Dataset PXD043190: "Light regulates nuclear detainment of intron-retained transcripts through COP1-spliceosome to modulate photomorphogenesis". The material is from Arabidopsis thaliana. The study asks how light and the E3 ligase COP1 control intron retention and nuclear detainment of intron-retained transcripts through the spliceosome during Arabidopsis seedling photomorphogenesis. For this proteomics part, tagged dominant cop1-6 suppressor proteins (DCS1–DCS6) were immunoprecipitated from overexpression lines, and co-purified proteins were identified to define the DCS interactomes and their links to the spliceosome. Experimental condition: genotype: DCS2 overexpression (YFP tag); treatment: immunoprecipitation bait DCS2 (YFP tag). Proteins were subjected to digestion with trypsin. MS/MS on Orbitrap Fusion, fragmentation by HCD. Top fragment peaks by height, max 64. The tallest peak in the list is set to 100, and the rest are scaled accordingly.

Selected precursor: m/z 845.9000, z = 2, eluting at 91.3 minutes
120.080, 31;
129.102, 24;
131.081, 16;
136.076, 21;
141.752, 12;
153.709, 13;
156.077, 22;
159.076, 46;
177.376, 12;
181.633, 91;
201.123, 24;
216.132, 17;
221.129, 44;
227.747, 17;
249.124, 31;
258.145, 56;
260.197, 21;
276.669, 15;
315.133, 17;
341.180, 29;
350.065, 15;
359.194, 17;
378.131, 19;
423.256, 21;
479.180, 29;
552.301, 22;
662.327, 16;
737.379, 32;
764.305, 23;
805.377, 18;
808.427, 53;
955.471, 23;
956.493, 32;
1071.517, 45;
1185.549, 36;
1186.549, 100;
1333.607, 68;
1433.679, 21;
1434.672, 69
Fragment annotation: 260.20 = y2+ +IK, 423.26 = y3+ +Y, 552.30 = y4+ +E, 737.38 = y6+ +GQ, 808.43 = y7+ +A, 955.47 = y8+ +F, 1185.55 = y10+ +DD, 1433.68 = y12+ +TF, 159.08 = b2+ +TG, 258.15 = b3+ +V, 359.19 = b4+ +T, 129.10 = y1-H2O+, 341.18 = b4-H2O+, 131.08 = a2+, 378.13 = int FDD, 479.18 = int TFDD, 120.08 = F immonium, 136.08 = Y immonium
Interpretation: TGVTFDDFAGQEYIK (0.99)
Intensity explained: 43% | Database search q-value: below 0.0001 | Precursor neutral mass: 1689.785 Da | Residues the ladder does not order: T1-G2, G10-Q11, I14-K15